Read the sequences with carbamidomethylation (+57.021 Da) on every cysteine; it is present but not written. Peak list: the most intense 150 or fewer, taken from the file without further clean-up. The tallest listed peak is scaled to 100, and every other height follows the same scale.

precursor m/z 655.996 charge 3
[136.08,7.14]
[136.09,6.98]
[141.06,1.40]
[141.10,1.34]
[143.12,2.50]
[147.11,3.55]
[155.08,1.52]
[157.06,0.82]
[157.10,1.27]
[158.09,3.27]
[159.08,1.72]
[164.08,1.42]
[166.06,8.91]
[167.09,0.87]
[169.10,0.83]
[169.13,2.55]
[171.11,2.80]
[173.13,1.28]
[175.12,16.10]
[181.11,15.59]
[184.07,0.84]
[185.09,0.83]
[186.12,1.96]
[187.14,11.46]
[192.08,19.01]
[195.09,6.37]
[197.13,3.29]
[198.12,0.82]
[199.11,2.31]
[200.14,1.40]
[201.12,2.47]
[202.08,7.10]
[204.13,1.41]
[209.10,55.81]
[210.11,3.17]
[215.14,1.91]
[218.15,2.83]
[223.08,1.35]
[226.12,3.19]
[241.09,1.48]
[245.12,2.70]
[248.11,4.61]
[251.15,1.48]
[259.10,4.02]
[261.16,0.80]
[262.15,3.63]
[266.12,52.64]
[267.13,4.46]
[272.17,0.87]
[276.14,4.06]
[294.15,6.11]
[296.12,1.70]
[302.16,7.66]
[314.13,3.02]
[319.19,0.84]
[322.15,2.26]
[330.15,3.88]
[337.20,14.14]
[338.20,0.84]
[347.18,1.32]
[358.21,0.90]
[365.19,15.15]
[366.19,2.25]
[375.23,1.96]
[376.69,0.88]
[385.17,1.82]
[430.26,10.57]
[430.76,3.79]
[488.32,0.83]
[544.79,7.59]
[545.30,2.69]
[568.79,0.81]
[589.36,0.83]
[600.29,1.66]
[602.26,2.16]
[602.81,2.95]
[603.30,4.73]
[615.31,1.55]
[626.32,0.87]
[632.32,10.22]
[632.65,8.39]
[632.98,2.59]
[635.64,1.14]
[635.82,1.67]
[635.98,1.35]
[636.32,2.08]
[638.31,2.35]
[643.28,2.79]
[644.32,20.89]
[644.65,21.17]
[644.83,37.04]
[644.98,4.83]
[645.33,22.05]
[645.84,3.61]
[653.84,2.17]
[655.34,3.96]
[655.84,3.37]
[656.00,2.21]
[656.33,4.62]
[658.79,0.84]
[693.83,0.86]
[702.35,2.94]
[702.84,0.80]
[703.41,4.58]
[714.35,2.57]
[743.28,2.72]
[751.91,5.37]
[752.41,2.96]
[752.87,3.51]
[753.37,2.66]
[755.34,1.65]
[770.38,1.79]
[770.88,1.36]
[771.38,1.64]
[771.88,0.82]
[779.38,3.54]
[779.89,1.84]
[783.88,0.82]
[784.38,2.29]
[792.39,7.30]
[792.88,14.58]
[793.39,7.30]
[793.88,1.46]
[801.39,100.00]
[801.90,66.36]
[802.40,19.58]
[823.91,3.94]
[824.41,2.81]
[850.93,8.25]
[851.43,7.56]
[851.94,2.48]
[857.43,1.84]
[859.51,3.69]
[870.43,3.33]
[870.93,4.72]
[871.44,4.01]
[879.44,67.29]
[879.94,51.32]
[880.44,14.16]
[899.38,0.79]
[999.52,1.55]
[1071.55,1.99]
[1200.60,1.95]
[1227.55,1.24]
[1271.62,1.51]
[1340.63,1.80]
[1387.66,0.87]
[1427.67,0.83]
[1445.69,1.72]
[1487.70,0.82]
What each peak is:
175.12  y1
262.15  y2
375.23  y3
488.32  y4
589.36  y5
703.41  y6
859.51  y7
430.26  y7 2+
544.79  y9 2+
644.83  y11 2+
702.35  y12 2+
752.87  y13 2+
801.39  y14 2+
850.93  y15 2+
879.44  y16 2+
632.32  y17 3+
209.10  b2
266.12  b3
365.19  b4
158.09  y1-NH3
245.12  y2-NH3
358.21  y3-NH3
1071.55  y9-NH3
1200.60  y10-NH3
1271.62  y11-NH3
635.82  y11-H2O 2+
636.32  y11-NH3 2+
693.83  y12-NH3 2+
1487.70  y13-NH3
792.39  y14-H2O 2+
792.88  y14-NH3 2+
870.43  y16-H2O 2+
870.93  y16-NH3 2+
248.11  b3-H2O
347.18  b4-H2O
181.11  a2
337.20  a4
656.00  precursor 3+
157.10  internal GV
167.09  internal HG-CO
169.13  internal VP-CO
171.11  internal PT-CO
173.13  internal LS-CO
187.14  internal TL-CO
195.09  internal HG
197.13  internal VP
199.11  internal PT
201.12  internal LS
215.14  internal TL
294.15  internal HGV
296.12  internal PTD-H2O
314.13  internal PTD
385.17  internal PTDA
210.11  b2 M+1
267.13  b3 M+1
338.20  a4 M+1
366.19  b4 M+1
430.76  y7 2+ M+1
545.30  y9 2+ M+1
632.65  y17 3+ M+1
632.98  y17 3+ M+2
645.33  y11 2+ M+1
645.84  y11 2+ M+2
656.33  precursor 3+ M+1
753.37  y13 2+ M+1
793.39  y14-NH3 2+ M+1
793.88  y14-NH3 2+ M+2
801.90  y14 2+ M+1
802.40  y14 2+ M+2
851.43  y15 2+ M+1
851.94  y15 2+ M+2
879.94  y16 2+ M+1
880.44  y16 2+ M+2
Match: AHGVPTDAENDRNTLLSR - 99%
Modifications: none; Elemental formula: C80H132N28O30; Theoretical neutral mass: 1964.9664 Da; Intensity explained: 76%; Bonds covered: 15 of 17; Neutral mass: 1964.966 Da; Residues whose order the peaks leave open: A8-E9, N10-D11

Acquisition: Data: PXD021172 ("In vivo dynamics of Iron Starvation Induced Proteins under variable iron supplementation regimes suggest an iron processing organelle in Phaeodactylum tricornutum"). The sample originates from Phaeodactylum tricornutum. Sample conditions: material: cells. Digestion enzyme: trypsin. Data were collected on Q Exactive Plus.